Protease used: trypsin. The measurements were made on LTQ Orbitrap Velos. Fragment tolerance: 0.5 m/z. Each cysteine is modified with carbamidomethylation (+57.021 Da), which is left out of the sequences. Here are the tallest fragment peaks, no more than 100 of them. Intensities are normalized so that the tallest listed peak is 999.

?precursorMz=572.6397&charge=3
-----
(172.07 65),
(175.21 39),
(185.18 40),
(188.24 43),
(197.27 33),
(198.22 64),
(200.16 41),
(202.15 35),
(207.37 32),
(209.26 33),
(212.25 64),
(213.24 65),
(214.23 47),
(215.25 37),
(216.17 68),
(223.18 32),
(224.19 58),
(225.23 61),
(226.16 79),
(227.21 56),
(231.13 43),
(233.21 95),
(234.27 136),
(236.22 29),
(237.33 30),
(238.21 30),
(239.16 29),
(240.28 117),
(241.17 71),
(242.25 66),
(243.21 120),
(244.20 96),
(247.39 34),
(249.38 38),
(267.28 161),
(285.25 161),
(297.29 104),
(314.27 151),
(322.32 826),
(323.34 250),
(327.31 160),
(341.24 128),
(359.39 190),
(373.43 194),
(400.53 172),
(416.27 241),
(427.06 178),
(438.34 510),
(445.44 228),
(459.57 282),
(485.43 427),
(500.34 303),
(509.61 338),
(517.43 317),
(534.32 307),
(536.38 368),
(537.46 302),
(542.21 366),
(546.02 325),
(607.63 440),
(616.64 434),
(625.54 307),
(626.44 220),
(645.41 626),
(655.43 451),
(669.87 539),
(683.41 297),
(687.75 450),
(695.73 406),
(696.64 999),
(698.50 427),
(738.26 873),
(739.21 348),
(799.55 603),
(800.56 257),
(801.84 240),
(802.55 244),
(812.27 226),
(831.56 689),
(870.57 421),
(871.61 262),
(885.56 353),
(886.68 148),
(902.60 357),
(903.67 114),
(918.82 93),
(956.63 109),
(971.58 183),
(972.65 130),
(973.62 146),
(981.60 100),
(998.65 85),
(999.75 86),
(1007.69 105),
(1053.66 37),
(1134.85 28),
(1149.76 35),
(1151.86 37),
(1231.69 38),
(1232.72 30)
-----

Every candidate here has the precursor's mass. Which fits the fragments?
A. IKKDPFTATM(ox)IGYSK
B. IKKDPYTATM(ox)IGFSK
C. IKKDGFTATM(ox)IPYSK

Choice B, IKKDPYTATM(ox)IGFSK.

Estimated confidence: very high, 99%
Peak identities: 216.17 (y2-H2O), 224.19 (b2-H2O), 225.23 (b2-NH3), 234.27 (y2), 243.21 (b4^2), 373.43 (b6^2), 400.53 (y7^2), 427.06 (y8-H2O^2 or b11^3), 438.34 (y4), 459.57 (b8^2), 485.43 (b4), 616.64 (y11^2), 698.50 (y6), 738.26 (y13^2), 799.55 (y7), 800.56 (y7 iso1), 801.84 (y14^2), 870.57 (y8), 871.61 (y8 iso1), 971.58 (y9), 972.65 (y9 iso1), 1231.69 (y11), 1232.72 (y11 iso1)